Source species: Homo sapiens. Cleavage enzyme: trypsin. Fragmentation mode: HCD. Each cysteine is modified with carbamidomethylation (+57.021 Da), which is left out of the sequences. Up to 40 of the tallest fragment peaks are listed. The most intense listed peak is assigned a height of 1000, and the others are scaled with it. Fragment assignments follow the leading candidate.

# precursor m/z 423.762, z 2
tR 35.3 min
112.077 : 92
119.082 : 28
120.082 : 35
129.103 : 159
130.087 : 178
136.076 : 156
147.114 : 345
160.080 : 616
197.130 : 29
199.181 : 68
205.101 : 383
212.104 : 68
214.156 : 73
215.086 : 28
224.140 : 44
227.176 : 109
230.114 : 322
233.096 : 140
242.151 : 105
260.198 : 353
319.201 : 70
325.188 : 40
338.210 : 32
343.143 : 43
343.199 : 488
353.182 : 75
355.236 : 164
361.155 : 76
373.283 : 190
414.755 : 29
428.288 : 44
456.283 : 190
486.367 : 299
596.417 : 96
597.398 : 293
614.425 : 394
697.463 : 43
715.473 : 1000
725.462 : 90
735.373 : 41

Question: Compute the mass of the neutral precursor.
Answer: By the relation M = (m/z − 1.00728) × 2, M is 845.509 Da.

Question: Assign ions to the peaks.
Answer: {"147.114": "y1+ +K", "260.198": "y2+ +L", "373.283": "y3+ +I", "486.367": "y4+ +L", "614.425": "y5+ +Q", "715.473": "y6+ +T", "233.096": "b2+ +MT", "361.155": "b3+ +Q", "129.103": "y1-H2O+", "130.087": "y1-NH3+", "597.398": "y5-NH3+", "697.463": "y6-H2O+", "215.086": "b2-H2O+", "343.143": "b3-H2O+", "205.101": "a2+", "414.755": "p-H2O++", "199.181": "LI-CO internal", "212.104": "TQ-H2O internal", "214.156": "QL-CO internal", "227.176": "LI internal", "230.114": "TQ internal", "242.151": "QL internal", "325.188": "TQL-H2O internal", "343.199": "TQL internal", "355.236": "QLI internal", "456.283": "TQLI internal"}

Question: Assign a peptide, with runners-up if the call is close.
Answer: MTQLILK, 0.98

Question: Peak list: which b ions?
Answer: b2 and b3.

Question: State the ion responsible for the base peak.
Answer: The annotation at m/z 715.473 is y6+, which stands for the last 6 residues (TQLILK), charge 1+.